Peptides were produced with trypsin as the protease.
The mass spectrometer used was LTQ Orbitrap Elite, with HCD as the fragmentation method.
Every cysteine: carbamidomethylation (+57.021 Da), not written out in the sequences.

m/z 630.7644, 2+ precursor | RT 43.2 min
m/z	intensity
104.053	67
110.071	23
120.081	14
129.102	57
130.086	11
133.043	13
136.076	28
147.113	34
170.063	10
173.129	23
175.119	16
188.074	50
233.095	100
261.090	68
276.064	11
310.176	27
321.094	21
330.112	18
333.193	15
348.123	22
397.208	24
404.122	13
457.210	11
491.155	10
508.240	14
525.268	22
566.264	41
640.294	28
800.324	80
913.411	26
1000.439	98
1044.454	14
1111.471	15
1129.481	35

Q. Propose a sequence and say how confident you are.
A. MESLCDQSYK (prob. 99%)

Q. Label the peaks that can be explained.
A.
  104.053 immonium M
  129.102 y1-H2O
  130.086 y1-NH3
  133.043 immonium C(cam)
  136.076 immonium Y
  147.113 y1
  233.095 a2
  261.090 b2
  276.064 int(CD)
  310.176 y2
  330.112 b3-H2O
  348.123 b3
  397.208 y3
  404.122 int(CDQ)
  457.210 y7++
  491.155 int(CDQS)
  508.240 y4-NH3
  525.268 y4
  640.294 y5
  800.324 y6
  913.411 y7
  1000.439 y8
  1111.471 y9-H2O
  1129.481 y9

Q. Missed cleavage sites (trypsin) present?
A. Zero missed sites.